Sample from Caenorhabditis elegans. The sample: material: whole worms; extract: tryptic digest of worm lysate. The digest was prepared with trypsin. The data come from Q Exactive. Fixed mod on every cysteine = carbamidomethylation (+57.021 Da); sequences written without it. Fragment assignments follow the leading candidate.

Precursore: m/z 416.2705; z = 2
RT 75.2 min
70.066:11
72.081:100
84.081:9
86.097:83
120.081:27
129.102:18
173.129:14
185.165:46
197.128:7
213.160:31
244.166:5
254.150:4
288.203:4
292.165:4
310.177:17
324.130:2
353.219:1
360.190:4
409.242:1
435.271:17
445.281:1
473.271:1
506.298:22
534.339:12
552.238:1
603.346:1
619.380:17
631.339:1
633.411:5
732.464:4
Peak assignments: y2 = 310.177 | y3 = 409.242 | y4 = 506.298 | y5 = 619.380 | y6 = 732.464 | b2 = 213.160 | y1-H2O = 129.102 | y2-H2O = 292.165 | a2 = 185.165 | int PV = 197.128 | int PVY = 360.190 | imm(P) = 70.066 | imm(V) = 72.081 | imm(K-NH3) = 84.081 | imm(L/I) = 86.097
Proposed peptides:
- VLLPVYK - high, 99%
PTMs: none
Formula: C42H70N8O9
Theoretical neutral mass: 830.5266 Da
Bonds covered: 5 of 6
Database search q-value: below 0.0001
Observed mass: 830.526 Da